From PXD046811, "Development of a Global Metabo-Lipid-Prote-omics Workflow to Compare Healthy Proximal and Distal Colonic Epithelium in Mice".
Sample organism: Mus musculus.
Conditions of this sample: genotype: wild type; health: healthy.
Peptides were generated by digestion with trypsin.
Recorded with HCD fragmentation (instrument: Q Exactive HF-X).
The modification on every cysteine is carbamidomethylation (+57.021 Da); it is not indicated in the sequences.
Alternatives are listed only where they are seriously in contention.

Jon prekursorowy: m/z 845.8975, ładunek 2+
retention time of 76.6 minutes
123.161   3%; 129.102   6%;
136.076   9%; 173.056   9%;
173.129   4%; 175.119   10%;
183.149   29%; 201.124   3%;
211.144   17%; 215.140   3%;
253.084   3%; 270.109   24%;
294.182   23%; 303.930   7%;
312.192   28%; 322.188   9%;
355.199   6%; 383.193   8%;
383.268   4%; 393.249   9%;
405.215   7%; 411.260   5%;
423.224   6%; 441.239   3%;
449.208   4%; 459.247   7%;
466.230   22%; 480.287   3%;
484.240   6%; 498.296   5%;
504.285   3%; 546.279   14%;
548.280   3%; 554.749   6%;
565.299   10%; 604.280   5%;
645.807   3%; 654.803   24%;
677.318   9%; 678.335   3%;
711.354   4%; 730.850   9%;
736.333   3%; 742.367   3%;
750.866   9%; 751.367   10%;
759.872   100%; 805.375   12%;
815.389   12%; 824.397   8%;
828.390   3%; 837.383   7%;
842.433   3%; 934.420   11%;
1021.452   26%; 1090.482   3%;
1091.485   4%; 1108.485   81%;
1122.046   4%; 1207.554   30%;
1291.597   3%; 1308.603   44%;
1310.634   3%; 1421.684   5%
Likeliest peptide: [Carbamyl]-EPITVSSEQMSHFR (prob. 90%)
Chemical formula: C71H111N21O25S
Precursor error: +1.4 ppm
Share of listed intensity explained: 83%
Protein's organism: Mus musculus
Precursor neutral mass: 1689.780 Da
Order not shown by the fragments: none
Peak labels: y1+ (175.12); y2+ (322.19); y3+ (459.25); y4+ (546.28); y5+ (677.32); y6+ (805.38); y7+ (934.42); y8+ (1021.45); y9+ (1108.49); y9++ (554.75); y10+ (1207.55); y10++ (604.28); y11+ (1308.60); y11++ (654.80); y12+ (1421.68); y13++ (759.87); b1+ (173.06); b2+ (270.11); b3+ (383.19); b4+ (484.24); y3-H2O+ (441.24); y9-H2O+ (1090.48); y13-H2O++ (750.87); b4-H2O+ (466.23); b5-H2O+ (565.30); a3+ (355.20); parent-NH3++ (837.38); internal TV-CO (173.13); internal PI-CO (183.15); internal TV (201.12); internal PI (211.14); internal IT (215.14); internal PIT-H2O (294.18); internal PIT (312.19); internal PITV (411.26); internal PITVS (498.30); y13-H2O++ M+1 (751.37); y9-H2O+ M+1 (1091.49)